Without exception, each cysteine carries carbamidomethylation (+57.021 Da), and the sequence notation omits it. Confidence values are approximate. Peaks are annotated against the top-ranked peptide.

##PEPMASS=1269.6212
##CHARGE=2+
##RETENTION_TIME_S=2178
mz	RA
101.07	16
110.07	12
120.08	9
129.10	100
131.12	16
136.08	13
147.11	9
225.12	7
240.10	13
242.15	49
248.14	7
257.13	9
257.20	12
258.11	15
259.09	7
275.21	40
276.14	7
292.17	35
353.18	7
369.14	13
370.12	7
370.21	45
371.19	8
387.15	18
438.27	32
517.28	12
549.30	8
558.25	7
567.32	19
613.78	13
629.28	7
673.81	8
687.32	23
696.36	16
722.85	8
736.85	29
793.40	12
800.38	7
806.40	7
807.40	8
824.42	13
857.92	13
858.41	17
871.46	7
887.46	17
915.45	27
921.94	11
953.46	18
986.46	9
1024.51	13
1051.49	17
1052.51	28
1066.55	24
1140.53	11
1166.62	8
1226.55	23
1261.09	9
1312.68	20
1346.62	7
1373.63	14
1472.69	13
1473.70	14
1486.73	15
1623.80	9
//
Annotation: 147.11 is y1; 275.21 is y2; 438.27 is y3; 567.32 is y4; 696.36 is y5; 824.42 is y6; 953.46 is y7; 1066.55 is y8; 1312.68 is y10; 1226.55 is b9; 613.78 is b9 2+; 1373.63 is b10; 687.32 is b10 2+; 1472.69 is b11; 736.85 is b11 2+; 793.40 is b12 2+; 857.92 is b13 2+; 921.94 is b14 2+; 986.46 is b15 2+; 257.20 is y2-H2O; 549.30 is y4-H2O; 806.40 is y6-H2O; 807.40 is y6-NH3; 129.10 is a1; 1261.09 is parent-NH3 2+; 240.10 is internal EQ-H2O; 248.14 is internal QF-CO; 257.13 is internal QQ; 258.11 is internal EQ; 259.09 is internal EE; 276.14 is internal QF; 292.17 is internal YK; 353.18 is internal LEQ-H2O; 369.14 is internal EQE-H2O; 371.19 is internal LEQ; 387.15 is internal EQE; 101.07 is immonium Q; 110.07 is immonium H; 120.08 is immonium F; 136.08 is immonium Y; 858.41 is b13 2+ isotope; 1473.70 is b11 isotope
Rank 1: [Carbamyl]-LQQFFNHHMFVLEQEEYKK (confidence 99%)
Modified residues: carbamylation on the N-terminus
Elemental formula: C117H168N30O32S
Mass error: +4.6 ppm
Share of listed intensity explained: 68%

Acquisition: The material is from Homo sapiens. Peptides were produced with trypsin as the protease. Fragmented using HCD.